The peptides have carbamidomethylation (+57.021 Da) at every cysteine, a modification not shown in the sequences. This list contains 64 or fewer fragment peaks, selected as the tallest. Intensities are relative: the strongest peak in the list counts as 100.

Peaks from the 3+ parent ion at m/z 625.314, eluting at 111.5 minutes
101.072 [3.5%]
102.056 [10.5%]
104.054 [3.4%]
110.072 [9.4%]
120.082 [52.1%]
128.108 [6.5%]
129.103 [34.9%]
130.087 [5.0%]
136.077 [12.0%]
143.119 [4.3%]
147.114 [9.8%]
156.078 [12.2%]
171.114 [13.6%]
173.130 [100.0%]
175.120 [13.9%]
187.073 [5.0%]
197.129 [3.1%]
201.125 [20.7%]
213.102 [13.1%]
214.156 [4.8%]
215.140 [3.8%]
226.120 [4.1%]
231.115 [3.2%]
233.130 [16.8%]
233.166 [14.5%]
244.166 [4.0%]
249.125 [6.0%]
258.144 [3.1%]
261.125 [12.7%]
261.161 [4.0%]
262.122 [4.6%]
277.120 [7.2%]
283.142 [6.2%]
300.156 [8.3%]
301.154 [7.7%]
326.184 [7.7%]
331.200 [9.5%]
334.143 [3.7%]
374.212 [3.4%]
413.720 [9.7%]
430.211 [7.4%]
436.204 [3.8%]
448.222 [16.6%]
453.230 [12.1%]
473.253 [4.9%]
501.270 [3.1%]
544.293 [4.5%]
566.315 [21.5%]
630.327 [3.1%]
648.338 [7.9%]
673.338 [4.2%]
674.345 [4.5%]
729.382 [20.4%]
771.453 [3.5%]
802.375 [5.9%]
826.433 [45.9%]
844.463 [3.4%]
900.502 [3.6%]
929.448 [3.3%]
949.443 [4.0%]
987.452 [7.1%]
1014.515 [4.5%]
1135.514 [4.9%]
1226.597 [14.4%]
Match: SIGDKFPDSTPYIFMR
Confidence: 99%
Mods: none
Elemental formula: C86H128N20O25S
Share of listed intensity explained: 65%
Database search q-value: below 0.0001
Protein match: Dolichyl-phosphate-mannose--protein mannosyltransferase 1 (PMT1, O74189)
Fragment annotation: 175.120 y_1, 453.230 y_3, 566.315 y_4, 729.382 y_5, 826.433 y_6, 413.720 y_6²⁺, 1014.515 y_8, 1226.597 y_10, 201.125 b_2, 258.144 b_3, 501.270 b_5, 648.338 b_6, 436.204 y_3-NH3, 630.327 b_6-H2O, 929.448 b_9-H2O, 173.130 a_2, 143.119 internal IG-CO, 171.114 internal IG, 233.130 internal PY-CO, 233.166 internal IF-CO, 261.125 internal PY, 261.161 internal IF, 301.154 internal GDK, 374.212 internal PYI, 448.222 internal GDKF, 104.054 imm(M), 120.082 imm(F), 136.077 imm(Y)

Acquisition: The sample was sourced from Candida albicans. Conditions of this sample: material: isolated mitochondria; extract: FASP trypsin digest. The digest was prepared with trypsin. MS/MS on LTQ Orbitrap Elite, fragmentation by HCD.